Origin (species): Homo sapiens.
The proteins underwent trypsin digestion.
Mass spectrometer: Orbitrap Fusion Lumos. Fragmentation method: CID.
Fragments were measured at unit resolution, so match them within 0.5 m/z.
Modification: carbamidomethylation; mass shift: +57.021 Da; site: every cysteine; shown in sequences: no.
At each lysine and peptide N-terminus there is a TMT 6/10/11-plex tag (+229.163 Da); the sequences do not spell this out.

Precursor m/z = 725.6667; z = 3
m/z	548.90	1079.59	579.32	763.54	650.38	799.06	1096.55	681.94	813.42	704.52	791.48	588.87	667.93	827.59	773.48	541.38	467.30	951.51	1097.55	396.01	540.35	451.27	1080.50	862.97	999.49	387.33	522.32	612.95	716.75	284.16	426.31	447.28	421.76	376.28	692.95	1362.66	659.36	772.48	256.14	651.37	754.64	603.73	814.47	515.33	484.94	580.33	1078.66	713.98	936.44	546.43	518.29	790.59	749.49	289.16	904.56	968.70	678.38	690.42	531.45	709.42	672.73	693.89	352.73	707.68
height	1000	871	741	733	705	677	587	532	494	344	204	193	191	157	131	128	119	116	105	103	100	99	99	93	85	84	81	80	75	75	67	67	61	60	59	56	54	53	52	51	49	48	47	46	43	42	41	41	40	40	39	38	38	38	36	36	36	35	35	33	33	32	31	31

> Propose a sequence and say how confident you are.
#1 PVDYSCQPWYAGAM[Oxidation]ER (secure, 99%)

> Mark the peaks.
y9 2+ = 548.90, b7 = 1079.59, y5 = 579.32, b10 2+ = 763.54, y6 = 650.38, b11 2+ = 799.06, y9 = 1096.55, b9 2+ = 681.94, y7 = 813.42, b4 = 704.52, b5 = 791.48, b8 2+ = 588.87, b12 2+ = 827.59, b5-H2O = 773.48, b3 = 541.38, b6 = 951.51, y9 M+1 = 1097.55, y3 = 451.27, b7 M+1 = 1080.50, b13 2+ = 862.97, y8 = 999.49, y4 = 522.32, y10 2+ = 612.95, b2 = 426.31, y11 2+ = 692.95, b9 = 1362.66, y6 M+1 = 651.37, y7 M+1 = 814.47, y5 M+1 = 580.33, b14 2+ = 936.44

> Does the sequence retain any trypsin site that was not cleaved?
No site was missed.

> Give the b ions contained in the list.
b2, b3, b4, b5, b6, b7, b8, b9, b10, b11, b12, b13 and b14.

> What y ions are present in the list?
y3, y4, y5, y6, y7, y8, y9, y10 and y11.